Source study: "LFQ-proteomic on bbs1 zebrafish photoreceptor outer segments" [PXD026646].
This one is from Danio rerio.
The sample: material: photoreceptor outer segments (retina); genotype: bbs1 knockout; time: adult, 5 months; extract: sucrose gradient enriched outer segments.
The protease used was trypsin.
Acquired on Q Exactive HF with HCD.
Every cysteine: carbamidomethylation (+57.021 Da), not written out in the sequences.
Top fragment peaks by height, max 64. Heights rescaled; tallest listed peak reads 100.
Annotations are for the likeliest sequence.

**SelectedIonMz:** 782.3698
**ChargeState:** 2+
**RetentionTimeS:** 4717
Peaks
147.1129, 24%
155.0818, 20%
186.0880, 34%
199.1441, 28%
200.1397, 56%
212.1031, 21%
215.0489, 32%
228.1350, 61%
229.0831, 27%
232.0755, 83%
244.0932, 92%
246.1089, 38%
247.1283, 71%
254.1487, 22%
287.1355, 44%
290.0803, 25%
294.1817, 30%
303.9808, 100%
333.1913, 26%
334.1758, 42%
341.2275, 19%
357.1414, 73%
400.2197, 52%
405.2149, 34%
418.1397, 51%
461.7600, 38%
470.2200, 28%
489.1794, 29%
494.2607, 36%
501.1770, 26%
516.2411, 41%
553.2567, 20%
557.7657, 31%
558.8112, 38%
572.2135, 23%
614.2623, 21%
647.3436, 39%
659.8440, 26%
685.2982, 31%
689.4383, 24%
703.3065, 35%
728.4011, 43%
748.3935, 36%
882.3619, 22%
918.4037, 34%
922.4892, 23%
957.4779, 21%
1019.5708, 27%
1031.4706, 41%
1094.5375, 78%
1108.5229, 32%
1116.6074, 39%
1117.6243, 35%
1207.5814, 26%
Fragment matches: y2+ (247.13), b2+ (232.08), b4+ (418.14), b5+ (489.18), b7+ (703.31), b9+ (918.40), b10+ (1031.47), y9-NH3+ (957.48), b6-H2O+ (572.21), b7-H2O+ (685.30), int TAN (287.14), int ITAN (400.22)
Sequences that fit:
- ACADATLSQITANID - 99%
Chemical formula: C63H106N18O26S
Monoisotopic mass: 1562.7246 Da
Explained intensity: 25%
Bonds covered: 7 of 14
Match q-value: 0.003
Peptide ends: one end was not made by the enzyme
Residues the ladder does not order: A1-C2, A3-D4, T6-L7, S8-Q9, T11-N13, I14-D15